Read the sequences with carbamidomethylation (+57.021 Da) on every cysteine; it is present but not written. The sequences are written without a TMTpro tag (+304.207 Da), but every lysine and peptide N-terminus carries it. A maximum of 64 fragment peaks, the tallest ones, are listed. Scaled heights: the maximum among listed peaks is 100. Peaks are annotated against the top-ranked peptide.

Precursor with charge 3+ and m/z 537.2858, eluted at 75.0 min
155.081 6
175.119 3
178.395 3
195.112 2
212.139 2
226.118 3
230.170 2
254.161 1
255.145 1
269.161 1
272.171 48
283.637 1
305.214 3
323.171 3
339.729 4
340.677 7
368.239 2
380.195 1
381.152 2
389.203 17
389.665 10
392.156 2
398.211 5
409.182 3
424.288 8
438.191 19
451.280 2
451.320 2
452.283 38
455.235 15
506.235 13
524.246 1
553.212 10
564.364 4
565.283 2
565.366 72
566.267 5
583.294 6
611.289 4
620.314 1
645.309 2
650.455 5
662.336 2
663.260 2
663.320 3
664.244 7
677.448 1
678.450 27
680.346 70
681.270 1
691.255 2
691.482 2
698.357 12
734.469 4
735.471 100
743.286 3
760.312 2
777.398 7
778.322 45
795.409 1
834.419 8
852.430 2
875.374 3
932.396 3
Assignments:
y1 +R	175.119
y2 +P	272.171
y5 +GGS(ph)	553.212
y6 +Q	681.270
y7 +P	778.322
y7(2+)	389.665
y8 +P	875.374
y8(2+)	438.191
y9 +G	932.396
b1 +F	452.283
b2 +L	565.366
b3 +L	678.450
b4 +G	735.471
y2-H2O	254.161
y2-NH3	255.145
y4-H3PO4	398.211
y5-H3PO4	455.235
y6-H3PO4	583.294
y6-H2O	663.260
y6-NH3	664.244
y7-H3PO4	680.346
y7-H2O	760.312
y7-H3PO4(2+)	340.677
y7-NH3(2+)	381.152
y8-H3PO4	777.398
y8-H3PO4(2+)	389.203
y9-H3PO4	834.419
a1	424.288
a3	650.455
int(GP)	155.081
int(PP)	195.112
int(PQ)	226.118
int(PPQ)	323.171
int(GPPQ)	380.195
intact tag	305.214
Candidate: FLLGPPQGGS(ph)PR
Conf.: 99%
Runners-up: none in contention
Mods: phosphorylation on S10
Cleavages seen: 9 of 11
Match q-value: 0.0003
Protein: Structure-specific endonuclease subunit SLX4 (SLX4, Q8IY92)
Position in protein: 1035-1046
Measured neutral mass: 1608.836 Da

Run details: The sample was sourced from Homo sapiens. The sample: extract: phosphopeptide enrichment (Fe-NTA). The peptides result from digestion with trypsin. The fragmentation method was HCD, and the measurements were made on Orbitrap Fusion Lumos.